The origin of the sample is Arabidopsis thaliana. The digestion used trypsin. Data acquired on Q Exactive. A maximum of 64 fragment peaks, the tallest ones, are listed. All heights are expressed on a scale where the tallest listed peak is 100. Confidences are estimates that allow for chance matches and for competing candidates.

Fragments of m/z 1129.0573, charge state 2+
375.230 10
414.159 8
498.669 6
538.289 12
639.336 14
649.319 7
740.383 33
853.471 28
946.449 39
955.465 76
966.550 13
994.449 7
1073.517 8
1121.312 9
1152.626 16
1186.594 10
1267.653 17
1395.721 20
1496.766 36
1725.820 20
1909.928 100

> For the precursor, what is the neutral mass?
With 1.00728 as the proton mass, (m/z − 1.00728) × 2 = 2256.100 Da.

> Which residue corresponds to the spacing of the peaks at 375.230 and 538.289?
Gap: 163.059 | Match: tyrosine (Y) | Residue mass: 163.063

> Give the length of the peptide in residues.
The peptide has 19 residues.

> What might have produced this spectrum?
* FSLPSDNTQS[+27.9949]WLLTTYLDK - 90%

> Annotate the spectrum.
375.230 y3; 538.289 y4; 639.336 y5; 740.383 y6; 853.471 y7; 946.449 y16-H2O^2; 955.465 y16^2; 966.550 y8; 1152.626 y9; 1267.653 y10; 1395.721 y11; 1496.766 y12; 1725.820 y14; 1909.928 y16